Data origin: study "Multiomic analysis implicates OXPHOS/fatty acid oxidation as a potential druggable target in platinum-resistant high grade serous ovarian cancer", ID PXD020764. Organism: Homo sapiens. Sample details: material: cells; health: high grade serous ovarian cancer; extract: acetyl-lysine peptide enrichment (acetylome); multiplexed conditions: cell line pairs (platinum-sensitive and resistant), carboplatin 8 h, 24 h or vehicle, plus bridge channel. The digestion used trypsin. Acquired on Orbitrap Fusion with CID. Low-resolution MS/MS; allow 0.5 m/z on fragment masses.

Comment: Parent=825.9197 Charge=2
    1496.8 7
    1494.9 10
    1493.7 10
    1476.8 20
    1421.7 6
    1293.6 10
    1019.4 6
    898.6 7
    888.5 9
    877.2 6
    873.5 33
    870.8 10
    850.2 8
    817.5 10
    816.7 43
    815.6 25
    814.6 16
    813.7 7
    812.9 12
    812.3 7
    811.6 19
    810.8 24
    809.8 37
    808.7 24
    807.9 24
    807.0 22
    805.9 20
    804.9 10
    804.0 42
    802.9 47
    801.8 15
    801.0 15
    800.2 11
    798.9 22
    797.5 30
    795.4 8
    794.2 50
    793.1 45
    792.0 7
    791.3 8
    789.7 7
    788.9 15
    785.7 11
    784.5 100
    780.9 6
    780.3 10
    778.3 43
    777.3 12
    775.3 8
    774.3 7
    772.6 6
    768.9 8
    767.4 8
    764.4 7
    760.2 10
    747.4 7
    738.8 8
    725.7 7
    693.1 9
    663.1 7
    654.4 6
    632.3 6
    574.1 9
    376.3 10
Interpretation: (tmt)-TC(cam)ATDLQTK(ac)ADR [high]
PTMs: a TMT 6/10/11-plex tag on the N-terminus, carbamidomethylation on C2 and acetylation on K9
Formula: C64[13C]4H116N19[15N]O25S
Precursor mass error: +0.2 ppm
Intensity explained: 16%
Bond coverage: 4 of 11
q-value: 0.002
Protein: 3'(2'),5'-bisphosphate nucleotidase 1 (BPNT1, O95861)
Location: 41-52
Species: Homo sapiens
Residues the ladder does not order: T1-T4, L6-Q7, T8-D11
Marked peaks: 632.3 (y5), 873.5 (y7), 663.1 (b4), 778.3 (b5), 1019.4 (b7), 1476.8 (b11), 760.2 (y6 or b5-18), 816.7 (parent-18^2)